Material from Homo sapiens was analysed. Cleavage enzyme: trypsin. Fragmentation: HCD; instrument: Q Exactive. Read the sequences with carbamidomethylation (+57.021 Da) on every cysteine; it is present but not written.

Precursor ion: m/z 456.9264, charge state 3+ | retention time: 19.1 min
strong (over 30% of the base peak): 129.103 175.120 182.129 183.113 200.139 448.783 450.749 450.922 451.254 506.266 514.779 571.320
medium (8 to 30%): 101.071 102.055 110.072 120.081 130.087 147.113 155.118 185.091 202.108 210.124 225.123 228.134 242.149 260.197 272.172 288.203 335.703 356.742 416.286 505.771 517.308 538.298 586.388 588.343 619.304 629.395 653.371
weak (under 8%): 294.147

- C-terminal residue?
  Arginine, written R.

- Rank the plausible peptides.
  QVLQTELERPR
How sure: firm, 99%

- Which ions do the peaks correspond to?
    101.071 a1
  102.055 immonium E
  175.120 y1
  200.139 a2
  210.124 b2-H2O
  228.134 b2
  242.149 internal LQ
  272.172 y2
  335.703 y5++
  450.749 y7++
  450.922 precursor-H2O+++
  451.254 precursor-NH3+++
  505.771 y8-H2O++
  506.266 y8-NH3++
  514.779 y8++
  571.320 y9++
  653.371 y5-NH3

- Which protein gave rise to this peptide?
  Microtubule cross-linking factor 2 (MTCL2, O94964), residues 346 to 356.

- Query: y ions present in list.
  y1, y2, y5, y7, y8 and y9.

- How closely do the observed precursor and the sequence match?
  The error is +3.8 ppm, given a calculated m/z of 456.9246.